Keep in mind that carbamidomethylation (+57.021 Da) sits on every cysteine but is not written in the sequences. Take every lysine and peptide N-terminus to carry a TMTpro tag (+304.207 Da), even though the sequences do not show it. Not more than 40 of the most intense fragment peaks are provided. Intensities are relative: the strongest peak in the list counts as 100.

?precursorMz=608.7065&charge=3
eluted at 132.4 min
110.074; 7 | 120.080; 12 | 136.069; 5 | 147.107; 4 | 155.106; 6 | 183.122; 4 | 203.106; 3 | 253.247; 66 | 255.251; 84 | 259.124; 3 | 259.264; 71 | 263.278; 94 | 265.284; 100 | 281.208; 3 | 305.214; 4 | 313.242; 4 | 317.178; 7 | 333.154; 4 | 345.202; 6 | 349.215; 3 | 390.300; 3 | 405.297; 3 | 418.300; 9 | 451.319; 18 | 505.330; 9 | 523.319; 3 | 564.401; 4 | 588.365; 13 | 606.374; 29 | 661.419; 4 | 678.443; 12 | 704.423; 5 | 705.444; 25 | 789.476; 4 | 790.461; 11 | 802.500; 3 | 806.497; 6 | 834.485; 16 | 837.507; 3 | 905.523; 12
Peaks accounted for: [(305.21, "whole tag"), (390.30, "a1"), (418.30, "b1"), (451.32, "y1"), (505.33, "b2"), (564.40, "y2"), (588.37, "b3-H2O"), (606.37, "b3"), (661.42, "y3-NH3"), (678.44, "y3"), (705.44, "b4"), (789.48, "y4-NH3"), (806.50, "y4"), (834.49, "b5"), (905.52, "b6")]
Interpretation: LSTVEALQNLK [near certain, 99%]
Calculated mass: 1823.1013 Da | Precursor mass error: -2.0 ppm | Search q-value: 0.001 | Measured neutral mass: 1823.098 Da | Peptide ends: one end was not made by the enzyme

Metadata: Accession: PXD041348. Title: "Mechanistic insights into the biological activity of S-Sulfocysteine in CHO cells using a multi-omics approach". Sampled organism(s): Cricetulus griseus. The sample: run type: fraction series; strain: CHO-K1 GS; material: cells; extract: tryptic peptides, high pH reversed-phase fraction; fraction: fraction 4. Protease for the digest: trypsin. The measurements were made on timsTOF Pro.